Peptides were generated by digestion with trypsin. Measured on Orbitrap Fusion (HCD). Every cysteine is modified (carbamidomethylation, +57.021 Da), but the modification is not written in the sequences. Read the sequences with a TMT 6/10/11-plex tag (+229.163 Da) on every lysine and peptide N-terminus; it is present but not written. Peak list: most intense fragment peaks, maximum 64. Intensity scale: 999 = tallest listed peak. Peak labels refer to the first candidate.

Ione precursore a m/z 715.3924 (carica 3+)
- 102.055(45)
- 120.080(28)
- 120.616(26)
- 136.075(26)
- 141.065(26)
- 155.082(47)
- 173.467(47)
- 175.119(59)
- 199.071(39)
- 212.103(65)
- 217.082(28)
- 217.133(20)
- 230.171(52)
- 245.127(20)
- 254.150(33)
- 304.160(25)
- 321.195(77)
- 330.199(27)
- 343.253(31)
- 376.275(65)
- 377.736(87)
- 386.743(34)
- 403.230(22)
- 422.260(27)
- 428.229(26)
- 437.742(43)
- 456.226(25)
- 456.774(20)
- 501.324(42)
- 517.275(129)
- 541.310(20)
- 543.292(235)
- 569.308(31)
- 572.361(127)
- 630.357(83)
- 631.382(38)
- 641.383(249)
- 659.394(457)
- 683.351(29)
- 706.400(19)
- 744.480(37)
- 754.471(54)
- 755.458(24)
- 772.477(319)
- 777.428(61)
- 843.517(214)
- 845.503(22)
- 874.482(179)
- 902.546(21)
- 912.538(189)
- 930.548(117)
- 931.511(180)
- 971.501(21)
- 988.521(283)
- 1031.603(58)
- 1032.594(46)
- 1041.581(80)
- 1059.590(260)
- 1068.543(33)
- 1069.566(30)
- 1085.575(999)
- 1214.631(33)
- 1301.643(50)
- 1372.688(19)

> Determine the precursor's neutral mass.
First m/z − 1.00728, then × 3: 2143.155 Da.

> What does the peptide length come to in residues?
19 residues.

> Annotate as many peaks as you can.
175.12 is y1; 304.16 is y2; 403.23 is y3; 517.28 is y4; 630.36 is y5; 777.43 is y6; 874.48 is y7; 437.74 is y7^2; 988.52 is y9; 1085.58 is y10; 543.29 is y10^2; 1301.64 is y12; 1372.69 is y13; 343.25 is b1; 501.32 is b3; 572.36 is b4; 659.39 is b5; 772.48 is b6; 843.52 is b7; 930.55 is b8; 1059.59 is b9; 971.50 is y9-17; 1068.54 is y10-17; 641.38 is b5-18; 754.47 is b6-18; 912.54 is b8-18; 1041.58 is b9-18; 744.48 is a6; 902.55 is a8; 155.08 is int. PG; 199.07 is int. SE-18; 212.10 is int. PGG; 217.08 is int. SE; 217.13 is int. PF-28; 245.13 is int. PF; 456.23 is int. PGGPF; 569.31 is int. PGGPFI; 102.06 is immonium E; 120.08 is immonium F; 230.17 is whole tag

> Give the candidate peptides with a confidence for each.
LGTASLASEPGGPFINVER
Confidence in the match: 0.99

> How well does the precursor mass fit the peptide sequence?
That is an error of +3.6 ppm, since the calculated m/z is 715.3898.

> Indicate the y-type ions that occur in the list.
y1, y2, y3, y4, y5, y6, y7, y9, y10, y12 and y13.